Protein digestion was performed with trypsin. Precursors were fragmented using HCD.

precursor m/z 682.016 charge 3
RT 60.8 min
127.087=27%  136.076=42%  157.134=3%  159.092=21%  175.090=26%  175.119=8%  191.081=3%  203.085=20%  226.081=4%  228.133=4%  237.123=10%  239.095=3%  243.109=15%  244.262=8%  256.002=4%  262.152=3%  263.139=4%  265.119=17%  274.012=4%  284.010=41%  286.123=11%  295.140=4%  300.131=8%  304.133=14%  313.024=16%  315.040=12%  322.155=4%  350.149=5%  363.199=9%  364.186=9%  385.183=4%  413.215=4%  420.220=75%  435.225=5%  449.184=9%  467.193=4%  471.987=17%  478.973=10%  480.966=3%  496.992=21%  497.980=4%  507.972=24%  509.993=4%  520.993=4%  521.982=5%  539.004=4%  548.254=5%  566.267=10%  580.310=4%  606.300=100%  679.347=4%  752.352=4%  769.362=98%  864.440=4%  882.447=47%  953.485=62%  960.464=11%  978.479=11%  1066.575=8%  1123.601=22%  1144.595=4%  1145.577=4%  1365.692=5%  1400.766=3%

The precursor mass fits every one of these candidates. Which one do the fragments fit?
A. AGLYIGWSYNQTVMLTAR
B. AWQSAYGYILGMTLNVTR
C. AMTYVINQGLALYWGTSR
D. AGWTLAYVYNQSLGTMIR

C, AMTYVINQGLALYWGTSR. The b and y ion matches total 1 for A, 1 for B, 17 for C and 1 for D.

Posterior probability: 99%
Peaks accounted for: 175.119 = y1, 262.152 = y2, 363.199 = y3, 420.220 = y4, 606.300 = y5, 769.362 = y6, 385.183 = y6^2, 882.447 = y7, 953.485 = y8, 1066.575 = y9, 1365.692 = y12, 203.085 = b2, 304.133 = b3, 467.193 = b4, 566.267 = b5, 679.347 = b6, 978.479 = b9, 295.140 = y5-NH3^2, 864.440 = y7-H2O, 286.123 = b3-H2O, 449.184 = b4-H2O, 548.254 = b5-H2O, 960.464 = b9-H2O, 1145.577 = b11-NH3, 175.090 = a2, 228.133 = IN internal, 237.123 = TY-CO internal, 243.109 = NQ internal, 263.139 = YV internal, 265.119 = TY internal, 300.131 = NQG internal, 322.155 = YW-CO internal, 350.149 = YW internal, 364.186 = TYV internal, 413.215 = INQG internal, 136.076 = imm Y, 159.092 = imm W